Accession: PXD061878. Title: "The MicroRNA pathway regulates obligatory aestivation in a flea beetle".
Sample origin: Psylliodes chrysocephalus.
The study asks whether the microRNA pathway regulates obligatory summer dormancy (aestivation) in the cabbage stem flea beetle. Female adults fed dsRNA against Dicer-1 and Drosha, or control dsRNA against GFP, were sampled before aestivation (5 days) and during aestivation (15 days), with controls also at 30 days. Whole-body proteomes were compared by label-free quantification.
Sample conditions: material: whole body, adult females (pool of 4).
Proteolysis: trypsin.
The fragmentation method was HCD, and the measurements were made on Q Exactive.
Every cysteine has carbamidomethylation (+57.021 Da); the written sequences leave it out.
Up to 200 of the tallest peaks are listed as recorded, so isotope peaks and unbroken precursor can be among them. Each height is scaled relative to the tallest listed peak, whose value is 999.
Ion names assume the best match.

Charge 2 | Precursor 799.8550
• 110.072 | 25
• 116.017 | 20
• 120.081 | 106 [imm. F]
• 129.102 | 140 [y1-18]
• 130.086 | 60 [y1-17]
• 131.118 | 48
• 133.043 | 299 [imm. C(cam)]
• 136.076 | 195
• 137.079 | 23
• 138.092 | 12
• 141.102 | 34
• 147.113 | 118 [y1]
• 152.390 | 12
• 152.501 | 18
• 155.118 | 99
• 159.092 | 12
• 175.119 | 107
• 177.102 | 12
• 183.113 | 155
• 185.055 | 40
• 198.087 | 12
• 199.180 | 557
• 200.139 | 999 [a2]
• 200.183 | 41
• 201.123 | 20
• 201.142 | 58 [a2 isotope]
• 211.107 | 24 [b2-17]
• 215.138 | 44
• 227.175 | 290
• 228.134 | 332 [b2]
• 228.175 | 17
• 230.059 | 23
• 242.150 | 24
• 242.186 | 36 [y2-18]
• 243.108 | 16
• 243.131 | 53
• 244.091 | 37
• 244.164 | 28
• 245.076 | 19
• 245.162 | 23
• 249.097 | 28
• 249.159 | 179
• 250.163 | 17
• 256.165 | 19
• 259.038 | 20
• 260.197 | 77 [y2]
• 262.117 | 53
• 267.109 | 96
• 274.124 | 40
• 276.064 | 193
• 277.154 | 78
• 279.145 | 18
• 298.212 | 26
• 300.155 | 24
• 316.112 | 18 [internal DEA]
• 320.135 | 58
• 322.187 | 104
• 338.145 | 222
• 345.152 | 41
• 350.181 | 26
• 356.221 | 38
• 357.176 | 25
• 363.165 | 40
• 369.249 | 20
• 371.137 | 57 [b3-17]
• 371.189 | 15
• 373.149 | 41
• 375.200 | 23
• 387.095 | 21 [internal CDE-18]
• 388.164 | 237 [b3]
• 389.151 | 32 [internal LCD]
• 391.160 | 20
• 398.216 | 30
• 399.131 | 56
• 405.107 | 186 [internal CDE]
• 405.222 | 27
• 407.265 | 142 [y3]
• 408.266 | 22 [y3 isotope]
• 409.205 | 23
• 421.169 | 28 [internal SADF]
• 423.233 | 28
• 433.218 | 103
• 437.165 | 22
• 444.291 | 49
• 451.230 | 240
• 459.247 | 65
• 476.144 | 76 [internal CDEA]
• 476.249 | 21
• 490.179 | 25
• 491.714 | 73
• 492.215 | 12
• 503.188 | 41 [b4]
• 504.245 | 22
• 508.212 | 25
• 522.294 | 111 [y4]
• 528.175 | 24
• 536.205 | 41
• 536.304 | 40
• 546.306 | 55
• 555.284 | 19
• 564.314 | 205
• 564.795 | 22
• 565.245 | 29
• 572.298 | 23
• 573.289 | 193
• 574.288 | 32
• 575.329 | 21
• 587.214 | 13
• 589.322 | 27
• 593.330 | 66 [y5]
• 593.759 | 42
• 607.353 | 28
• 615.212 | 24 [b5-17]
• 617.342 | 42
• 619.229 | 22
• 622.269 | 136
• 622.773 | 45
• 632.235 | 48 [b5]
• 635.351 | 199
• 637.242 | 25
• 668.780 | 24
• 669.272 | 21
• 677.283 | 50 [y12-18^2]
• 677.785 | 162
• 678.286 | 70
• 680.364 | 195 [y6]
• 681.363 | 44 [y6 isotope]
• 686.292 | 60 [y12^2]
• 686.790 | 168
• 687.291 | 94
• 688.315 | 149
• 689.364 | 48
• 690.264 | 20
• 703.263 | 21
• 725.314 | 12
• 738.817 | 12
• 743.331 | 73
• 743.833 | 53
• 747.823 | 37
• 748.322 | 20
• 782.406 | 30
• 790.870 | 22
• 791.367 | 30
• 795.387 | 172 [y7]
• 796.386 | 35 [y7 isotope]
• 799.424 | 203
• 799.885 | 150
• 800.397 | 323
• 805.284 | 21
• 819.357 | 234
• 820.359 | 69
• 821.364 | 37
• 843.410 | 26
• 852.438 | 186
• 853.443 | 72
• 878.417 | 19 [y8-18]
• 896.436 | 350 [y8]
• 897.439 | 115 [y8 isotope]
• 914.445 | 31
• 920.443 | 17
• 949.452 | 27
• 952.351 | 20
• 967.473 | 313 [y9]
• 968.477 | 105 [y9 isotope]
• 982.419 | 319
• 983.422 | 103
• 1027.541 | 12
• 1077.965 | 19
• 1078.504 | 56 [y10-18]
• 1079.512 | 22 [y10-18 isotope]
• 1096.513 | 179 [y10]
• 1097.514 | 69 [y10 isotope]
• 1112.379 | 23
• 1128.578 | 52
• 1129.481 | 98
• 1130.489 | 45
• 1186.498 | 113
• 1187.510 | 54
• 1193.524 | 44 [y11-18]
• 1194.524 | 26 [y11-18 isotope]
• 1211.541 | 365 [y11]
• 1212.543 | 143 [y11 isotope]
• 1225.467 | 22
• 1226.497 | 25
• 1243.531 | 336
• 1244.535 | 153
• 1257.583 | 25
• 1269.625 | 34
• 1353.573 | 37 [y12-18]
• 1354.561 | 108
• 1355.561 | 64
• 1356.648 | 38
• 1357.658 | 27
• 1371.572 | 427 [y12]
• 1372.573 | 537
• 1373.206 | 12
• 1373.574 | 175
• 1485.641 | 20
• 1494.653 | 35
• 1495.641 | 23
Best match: NLCDEATDSADFIK [high, 99%]
Modifications: only the fixed ones
Elemental formula: C66H103N17O27S
Monoisotopic mass: 1597.6930 Da
Mass error: +1.5 ppm
Protein match: Vinculin (PSYICH_LOCUS3225, A0A9P0G8R2)
Taxon: Psylliodes chrysocephalus
Precursor neutral mass: 1597.695 Da
Residues whose order the peaks leave open: N1-L2
Likely co-fragmented peptide: LLEGGFYMDNHFR (2+, m/z 799.88): y1 175.119, b2 227.175, y2 322.187, b3 356.221, y3 459.247, y4 573.289, y5 688.315, y6 819.357, y7 982.419, y8 1129.481, y10 1243.531, y11 1372.573